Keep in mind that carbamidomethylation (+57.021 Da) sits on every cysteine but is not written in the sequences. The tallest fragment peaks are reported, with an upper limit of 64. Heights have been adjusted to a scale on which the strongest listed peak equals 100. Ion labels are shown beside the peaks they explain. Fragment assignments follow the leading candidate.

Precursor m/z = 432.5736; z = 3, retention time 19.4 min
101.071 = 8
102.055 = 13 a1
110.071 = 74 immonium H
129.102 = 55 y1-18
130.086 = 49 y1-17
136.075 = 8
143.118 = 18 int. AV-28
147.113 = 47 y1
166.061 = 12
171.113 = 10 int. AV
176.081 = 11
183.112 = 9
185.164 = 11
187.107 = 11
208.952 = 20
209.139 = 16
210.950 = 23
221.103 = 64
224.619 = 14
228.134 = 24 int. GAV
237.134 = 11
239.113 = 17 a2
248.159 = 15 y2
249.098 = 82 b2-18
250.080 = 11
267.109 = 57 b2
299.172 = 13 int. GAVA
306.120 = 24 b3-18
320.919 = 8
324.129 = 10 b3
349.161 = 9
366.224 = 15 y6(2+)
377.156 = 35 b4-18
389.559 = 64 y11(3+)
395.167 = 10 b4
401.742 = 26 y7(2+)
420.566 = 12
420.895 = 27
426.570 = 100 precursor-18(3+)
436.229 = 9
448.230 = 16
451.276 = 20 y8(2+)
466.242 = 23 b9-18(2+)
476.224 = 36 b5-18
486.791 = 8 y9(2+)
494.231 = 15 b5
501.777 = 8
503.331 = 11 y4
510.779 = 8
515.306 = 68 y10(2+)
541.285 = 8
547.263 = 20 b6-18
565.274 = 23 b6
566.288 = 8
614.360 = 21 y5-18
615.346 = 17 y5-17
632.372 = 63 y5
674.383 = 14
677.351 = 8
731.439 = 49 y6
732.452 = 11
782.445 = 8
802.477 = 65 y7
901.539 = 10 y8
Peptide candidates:
1) EHGAVAVERVTK: 99%
Modified residues: none
Monoisotopic mass: 1294.6993 Da
Mass error: -0.3 ppm
Matched intensity: 76%
Source protein: NSFL1 cofactor p47 (NSFL1C, Q9UNZ2)

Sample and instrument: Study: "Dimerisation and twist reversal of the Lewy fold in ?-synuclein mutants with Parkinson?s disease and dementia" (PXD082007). The sample originates from Homo sapiens. Digested with trypsin. MS/MS fragmentation: HCD.